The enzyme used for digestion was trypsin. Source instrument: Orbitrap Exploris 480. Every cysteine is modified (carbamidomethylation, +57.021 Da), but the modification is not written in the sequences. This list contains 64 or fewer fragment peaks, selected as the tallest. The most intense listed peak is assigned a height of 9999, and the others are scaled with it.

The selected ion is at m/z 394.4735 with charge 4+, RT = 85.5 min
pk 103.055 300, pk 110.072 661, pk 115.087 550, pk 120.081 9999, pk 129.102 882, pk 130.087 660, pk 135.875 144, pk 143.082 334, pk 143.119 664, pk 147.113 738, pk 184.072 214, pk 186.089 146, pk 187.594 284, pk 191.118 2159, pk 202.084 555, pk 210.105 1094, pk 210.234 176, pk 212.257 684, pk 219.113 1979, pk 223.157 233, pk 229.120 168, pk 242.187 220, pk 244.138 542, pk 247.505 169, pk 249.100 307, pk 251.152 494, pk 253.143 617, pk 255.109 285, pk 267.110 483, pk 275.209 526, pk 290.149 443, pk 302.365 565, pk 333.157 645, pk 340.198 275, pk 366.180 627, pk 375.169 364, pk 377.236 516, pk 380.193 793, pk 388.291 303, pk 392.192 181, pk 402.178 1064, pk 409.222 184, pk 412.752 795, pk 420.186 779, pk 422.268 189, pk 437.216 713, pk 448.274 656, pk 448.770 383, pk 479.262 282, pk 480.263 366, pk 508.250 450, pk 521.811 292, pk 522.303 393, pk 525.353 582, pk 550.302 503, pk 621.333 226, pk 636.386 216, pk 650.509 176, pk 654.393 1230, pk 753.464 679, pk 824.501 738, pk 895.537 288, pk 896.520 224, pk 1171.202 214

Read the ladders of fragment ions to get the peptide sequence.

Precursor record: m/z 394.4735 | charge 4+ | neutral mass 1573.865 Da.

y ions: C-terminus first, starting mass water plus a proton (19.018):
y1 147.113: +128.095 = K
y2 275.209: +128.096 = K
y3 388.291: +113.082 = L/I
y4 525.353: +137.062 = H
y5 654.393: +129.040 = E
y6 753.464: +99.071 = V
y7 824.501: +71.037 = A
y8 895.537: +71.036 = A
How far from the last y ion to MH+? 679.34 = an unassigned stretch

Starting from a proton (1.007), the b series reads from the N-terminus:
b2 219.113: +218.106 = possibly A + F (order not shown)
b3 333.157: +114.044 = N
b4 420.186: +87.029 = S

Joining the ladders at b 420.186 and y 895.537: 260.16 = possibly F + L/I (order not shown)

Combined: (218.106 Da)NS(260.16 Da)AAVEHLKK. These steps give only the mass of each gap. Any L could be I.

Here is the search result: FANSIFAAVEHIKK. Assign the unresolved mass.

- FA: calculated 218.106, observed 218.106
- IF: calculated 260.152, observed 260.16
Peptide mass: 1573.862 Da (calculated).

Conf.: near certain, 99%
Assignments:
147.113,y1
275.209,y2
388.291,y3
525.353,y4
654.393,y5
753.464,y6
377.236,y6^2
824.501,y7
412.752,y7^2
895.537,y8
448.274,y8^2
521.811,y9^2
219.113,b2
333.157,b3
420.186,b4
129.102,y1-H2O
130.087,y1-NH3
636.386,y5-H2O
402.178,b4-H2O
191.118,a2
392.192,a4
115.087,int. AA-CO
143.082,int. AA
184.072,int. NS-H2O
186.089,int. AN
202.084,int. NS
223.157,int. HI-CO
229.120,int. VE
242.187,int. IK
249.100,int. EH-H2O
251.152,int. HI
267.110,int. EH
290.149,int. FAA
366.180,int. VEH
380.193,int. EHI
437.216,int. AVEH
479.262,int. VEHI
110.072,immonium H
120.081,immonium F